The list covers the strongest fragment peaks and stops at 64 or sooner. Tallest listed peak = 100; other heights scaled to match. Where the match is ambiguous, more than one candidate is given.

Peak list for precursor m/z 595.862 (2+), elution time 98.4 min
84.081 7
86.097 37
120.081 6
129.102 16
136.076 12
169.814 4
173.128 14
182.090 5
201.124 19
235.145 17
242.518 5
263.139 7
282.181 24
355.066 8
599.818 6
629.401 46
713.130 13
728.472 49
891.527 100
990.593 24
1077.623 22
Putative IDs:
#1 ISVYVANALLK	firm, 99%
Modified residues: none; Bonds covered: 5 of 10; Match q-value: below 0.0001; Order not fixed by the main ion series: A6-K11
Identified fragments:
84.081 7 imm K-NH3
86.097 37 imm L/I
120.081 6 unknown
129.102 16 y1-H2O
136.076 12 imm Y
169.814 4 unknown
173.128 14 a2
182.090 5 unknown
201.124 19 b2
235.145 17 int(VY-CO)
242.518 5 unknown
263.139 7 int(VY)
282.181 24 b3-H2O
355.066 8 unknown
599.818 6 unknown
629.401 46 y6
713.130 13 unknown
728.472 49 y7
891.527 100 y8
990.593 24 y9
1077.623 22 y10

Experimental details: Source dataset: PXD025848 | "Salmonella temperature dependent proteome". Sample: Salmonella enterica subsp. enterica serovar Typhimurium str. 14028S. Conditions of this sample: strain: 14028s (NCTC 12023); genotype: wild type; material: whole cell lysate; treatment: growth temperature 20 °C; medium: LB medium. The sample was digested using trypsin. Mass spectrometer used: Q Exactive.